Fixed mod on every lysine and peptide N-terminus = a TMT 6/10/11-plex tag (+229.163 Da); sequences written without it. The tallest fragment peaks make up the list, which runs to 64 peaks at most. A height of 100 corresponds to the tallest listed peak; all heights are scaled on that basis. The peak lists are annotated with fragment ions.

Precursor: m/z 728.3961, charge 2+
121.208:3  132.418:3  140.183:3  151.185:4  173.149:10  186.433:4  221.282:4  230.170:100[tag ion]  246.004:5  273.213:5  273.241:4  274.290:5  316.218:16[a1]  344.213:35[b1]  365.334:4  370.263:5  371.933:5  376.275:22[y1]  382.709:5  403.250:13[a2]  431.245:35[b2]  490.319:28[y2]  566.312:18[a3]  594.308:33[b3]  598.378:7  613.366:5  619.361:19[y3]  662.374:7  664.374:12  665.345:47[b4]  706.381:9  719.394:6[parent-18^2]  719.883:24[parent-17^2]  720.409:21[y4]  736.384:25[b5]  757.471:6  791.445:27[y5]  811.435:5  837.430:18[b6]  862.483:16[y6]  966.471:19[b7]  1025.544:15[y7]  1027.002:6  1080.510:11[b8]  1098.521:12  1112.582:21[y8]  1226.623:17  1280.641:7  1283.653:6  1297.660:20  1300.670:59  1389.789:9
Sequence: NSYAATENK (confident, 99%)
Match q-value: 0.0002
Precursor neutral mass: 1454.778 Da
Order not fixed by the main ion series: none

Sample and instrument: Sample origin: Canis lupus familiaris. The sample: strain: MDCK-II. enzyme=trypsin. For these measurements the instrument was Orbitrap Fusion Lumos.